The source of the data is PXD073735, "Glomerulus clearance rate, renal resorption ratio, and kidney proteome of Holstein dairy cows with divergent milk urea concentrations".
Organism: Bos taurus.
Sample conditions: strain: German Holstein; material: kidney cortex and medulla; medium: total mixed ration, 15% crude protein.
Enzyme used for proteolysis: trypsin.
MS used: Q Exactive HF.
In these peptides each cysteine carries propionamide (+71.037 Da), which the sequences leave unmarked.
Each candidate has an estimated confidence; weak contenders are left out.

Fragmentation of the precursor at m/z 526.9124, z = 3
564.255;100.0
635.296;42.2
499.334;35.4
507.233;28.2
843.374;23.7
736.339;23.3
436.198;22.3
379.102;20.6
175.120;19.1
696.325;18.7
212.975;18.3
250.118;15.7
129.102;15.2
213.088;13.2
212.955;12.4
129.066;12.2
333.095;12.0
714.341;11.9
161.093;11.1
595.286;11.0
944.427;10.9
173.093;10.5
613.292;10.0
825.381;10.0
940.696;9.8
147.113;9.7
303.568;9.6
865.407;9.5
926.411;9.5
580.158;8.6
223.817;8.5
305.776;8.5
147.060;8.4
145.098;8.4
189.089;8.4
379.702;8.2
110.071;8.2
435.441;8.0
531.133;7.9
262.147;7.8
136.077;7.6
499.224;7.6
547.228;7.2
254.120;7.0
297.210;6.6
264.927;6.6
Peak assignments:
m/z 175.120: y(1)
m/z 262.147: y(2)
m/z 436.198: y(3)
m/z 507.233: y(4)
m/z 254.120: y(4)^2
m/z 564.255: y(5)
m/z 635.296: y(6)
m/z 736.339: y(7)
m/z 613.292: b(5)
m/z 714.341: b(6)
m/z 843.374: b(7)
m/z 944.427: b(8)
m/z 547.228: y(5)-NH3
m/z 213.088: b(2)-H2O
m/z 595.286: b(5)-H2O
m/z 696.325: b(6)-H2O
m/z 825.381: b(7)-H2O
m/z 926.411: b(8)-H2O
m/z 499.224: b(9)-H2O^2
m/z 129.066: int. AG
m/z 145.098: int. TA-CO
m/z 173.093: int. TA
Best match: ETRPETETAGACSR (99%)
Mods: only the fixed ones; Chemical formula: C61H103N21O26S; Calculated mass: 1577.7104 Da; Precursor mass error: +3.2 ppm; Matched intensity: 60%; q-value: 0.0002; Source protein: Ubiquitin carboxyl-terminal hydrolase MINDY-1 (MINDY1, Q2KJ22); Taxon: Bos taurus; Neutral mass: 1577.715 Da